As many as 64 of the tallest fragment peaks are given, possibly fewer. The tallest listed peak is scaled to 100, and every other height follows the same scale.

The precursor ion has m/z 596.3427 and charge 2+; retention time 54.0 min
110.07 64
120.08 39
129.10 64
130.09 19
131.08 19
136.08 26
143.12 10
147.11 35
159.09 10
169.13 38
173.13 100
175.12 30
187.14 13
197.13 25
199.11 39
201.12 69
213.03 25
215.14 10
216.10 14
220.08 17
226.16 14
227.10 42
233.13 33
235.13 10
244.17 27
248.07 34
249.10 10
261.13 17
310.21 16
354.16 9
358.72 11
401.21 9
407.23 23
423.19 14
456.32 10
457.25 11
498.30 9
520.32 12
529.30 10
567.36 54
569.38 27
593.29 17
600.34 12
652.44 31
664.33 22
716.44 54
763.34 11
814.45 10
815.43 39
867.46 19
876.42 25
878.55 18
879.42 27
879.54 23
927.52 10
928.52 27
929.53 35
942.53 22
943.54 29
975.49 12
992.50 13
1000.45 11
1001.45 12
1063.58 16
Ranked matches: {"KPVFVVDYPK": "90%"}
Modified residues: none | Molecular formula: C59H90N12O14 | Precursor mass error: +0.8 ppm | Matched intensity: 18% | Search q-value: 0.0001 | Stretches of unproven order: F4-D7
Assigned peaks:
110.07 64 unassigned
120.08 39 Imm-F
129.10 64 y1-H2O
130.09 19 y1-NH3
131.08 19 unassigned
136.08 26 Imm-Y
143.12 10 unassigned
147.11 35 y1
159.09 10 unassigned
169.13 38 unassigned
173.13 100 unassigned
175.12 30 unassigned
187.14 13 unassigned
197.13 25 unassigned
199.11 39 unassigned
201.12 69 unassigned
213.03 25 unassigned
215.14 10 unassigned
216.10 14 unassigned
220.08 17 unassigned
226.16 14 b2
227.10 42 unassigned
233.13 33 unassigned
235.13 10 unassigned
244.17 27 y2
248.07 34 unassigned
249.10 10 unassigned
261.13 17 unassigned
310.21 16 unassigned
354.16 9 unassigned
358.72 11 unassigned
401.21 9 unassigned
407.23 23 y3
423.19 14 unassigned
456.32 10 unassigned
457.25 11 unassigned
498.30 9 unassigned
520.32 12 unassigned
529.30 10 unassigned
567.36 54 unassigned
569.38 27 unassigned
593.29 17 unassigned
600.34 12 unassigned
652.44 31 unassigned
664.33 22 unassigned
716.44 54 unassigned
763.34 11 unassigned
814.45 10 unassigned
815.43 39 unassigned
867.46 19 y7
876.42 25 unassigned
878.55 18 unassigned
879.42 27 unassigned
879.54 23 unassigned
927.52 10 unassigned
928.52 27 unassigned
929.53 35 unassigned
942.53 22 unassigned
943.54 29 unassigned
975.49 12 unassigned
992.50 13 unassigned
1000.45 11 unassigned
1001.45 12 unassigned
1063.58 16 y9
Probable second peptide in the scan: SLLSQAGIM[Oxidation]EK/2 at m/z 596.82, with 201.12 [b2] | 423.19 [y3] | 529.30 [b5] | 593.29 [y5] | 600.34 [b6] | 664.33 [y6] | 879.42 [y8] | 992.50 [y9]

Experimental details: Cleavage enzyme: trypsin. Note that the data were acquired on Orbitrap Exploris 480 with HCD fragmentation.